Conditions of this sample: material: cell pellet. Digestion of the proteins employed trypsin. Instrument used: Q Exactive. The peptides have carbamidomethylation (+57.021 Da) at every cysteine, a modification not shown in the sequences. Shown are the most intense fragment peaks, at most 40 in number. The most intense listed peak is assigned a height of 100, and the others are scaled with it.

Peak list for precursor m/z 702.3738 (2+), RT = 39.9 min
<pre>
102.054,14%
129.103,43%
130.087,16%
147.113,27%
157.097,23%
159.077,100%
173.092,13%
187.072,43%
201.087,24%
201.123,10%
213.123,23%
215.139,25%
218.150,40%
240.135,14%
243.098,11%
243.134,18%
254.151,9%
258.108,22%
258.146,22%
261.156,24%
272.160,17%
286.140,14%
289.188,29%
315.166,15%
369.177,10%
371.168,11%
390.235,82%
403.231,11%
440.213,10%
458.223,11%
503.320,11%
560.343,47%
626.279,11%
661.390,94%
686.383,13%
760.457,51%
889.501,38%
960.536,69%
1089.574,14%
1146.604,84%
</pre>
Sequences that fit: {"TGVGEAEVTGITAAK": "secure, 99%"}
Calculated mass: 1402.7304 Da; Bonds covered: 13 of 14; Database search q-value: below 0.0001; Precursor neutral mass: 1402.733 Da; Residues whose order the peaks leave open: T1-G2
Peak assignments: immonium E 102.05, y(1)-H2O 129.10, y(1)-NH3 130.09, y(1) 147.11, int GV 157.10, b(2) 159.08, int TA 173.09, int GE 187.07, int EA 201.09, y(2)-NH3 201.12, int IT 215.14, y(2) 218.15, b(3)-H2O 240.14, int GEA 258.11, b(3) 258.15, y(3)-NH3 272.16, int VGE 286.14, y(3) 289.19, b(4) 315.17, y(4) 390.24, y(5) 503.32, y(6) 560.34, b(7)-H2O 626.28, y(7) 661.39, y(8) 760.46, y(9) 889.50, y(10) 960.54, y(11) 1089.57, y(12) 1146.60